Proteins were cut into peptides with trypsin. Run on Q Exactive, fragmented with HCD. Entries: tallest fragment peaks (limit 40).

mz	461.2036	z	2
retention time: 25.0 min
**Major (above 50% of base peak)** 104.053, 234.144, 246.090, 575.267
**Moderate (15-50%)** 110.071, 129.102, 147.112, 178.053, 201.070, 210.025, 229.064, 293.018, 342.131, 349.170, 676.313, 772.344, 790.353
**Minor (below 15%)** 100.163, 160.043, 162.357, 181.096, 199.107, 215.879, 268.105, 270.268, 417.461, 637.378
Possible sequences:
1. MNTPEDSK (prob. 0.99)
Calculated monoisotopic mass: 920.3909 Da
Precursor error: +1.8 ppm
Intensity explained: 69%
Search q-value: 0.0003
Fragment annotation: y5 at 575.267; imm(M) at 104.053; y2 at 234.144; b2 at 246.090; y6 at 676.313; y1-H2O at 129.102; y7 at 790.353; b2-NH3 at 229.064; y7-H2O at 772.344; y3 at 349.170; y1 at 147.112; PED internal at 342.131; TP internal at 199.107; TP-H2O internal at 181.096